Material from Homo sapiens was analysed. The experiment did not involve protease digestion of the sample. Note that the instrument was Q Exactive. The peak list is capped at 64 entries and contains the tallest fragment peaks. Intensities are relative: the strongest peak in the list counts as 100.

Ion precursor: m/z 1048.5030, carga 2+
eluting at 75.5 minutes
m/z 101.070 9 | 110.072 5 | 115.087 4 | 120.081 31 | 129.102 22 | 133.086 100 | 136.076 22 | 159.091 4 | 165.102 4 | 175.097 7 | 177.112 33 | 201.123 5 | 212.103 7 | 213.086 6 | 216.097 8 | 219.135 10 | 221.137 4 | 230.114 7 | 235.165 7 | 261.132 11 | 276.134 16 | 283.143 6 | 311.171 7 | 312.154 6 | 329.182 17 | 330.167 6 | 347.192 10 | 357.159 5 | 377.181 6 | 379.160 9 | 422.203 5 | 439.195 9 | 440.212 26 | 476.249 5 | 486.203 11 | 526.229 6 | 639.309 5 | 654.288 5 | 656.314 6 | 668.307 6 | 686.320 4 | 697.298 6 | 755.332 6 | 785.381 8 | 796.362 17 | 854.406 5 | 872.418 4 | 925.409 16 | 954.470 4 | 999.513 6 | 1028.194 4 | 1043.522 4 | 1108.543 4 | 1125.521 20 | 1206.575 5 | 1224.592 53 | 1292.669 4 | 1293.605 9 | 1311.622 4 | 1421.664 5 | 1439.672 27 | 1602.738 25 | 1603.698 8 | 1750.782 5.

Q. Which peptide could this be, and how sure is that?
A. (-17.03)-QAKEPC(+57.02)VESLVSQYFQTV - 99%

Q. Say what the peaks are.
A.
| m/z | ion |
|---|---|
| 101.070 | immonium Q |
| 120.081 | immonium F |
| 136.076 | immonium Y |
| 201.123 | y(2)-18 |
| 212.103 | QT-18 internal |
| 216.097 | SQ internal |
| 219.135 | y(2) |
| 230.114 | QT internal |
| 276.134 | FQ internal |
| 311.171 | b(3) |
| 329.182 | y(3)-18 |
| 330.167 | y(3)-17 |
| 347.192 | y(3) |
| 357.159 | PC(+57.02)V internal |
| 377.181 | FQT internal |
| 379.160 | SQY internal |
| 422.203 | b(4)-18 |
| 439.195 | QYF internal |
| 440.212 | b(4) |
| 476.249 | y(4)-18 |
| 486.203 | EPC(+57.02)V internal |
| 526.229 | SQYF internal |
| 639.309 | y(5)-18 |
| 656.314 | b(12)^2+ |
| 686.320 | PC(+57.02)VESL internal |
| 697.298 | b(6) |
| 785.381 | y(6) |
| 796.362 | b(7) |
| 854.406 | y(7)-18 |
| 872.418 | y(7) |
| 925.409 | b(8) |
| 1125.521 | b(10) |
| 1206.575 | b(11)-18 |
| 1224.592 | b(11) |
| 1293.605 | b(12)-18 |
| 1311.622 | b(12) |
| 1421.664 | b(13)-18 |
| 1439.672 | b(13) |
| 1602.738 | b(14) |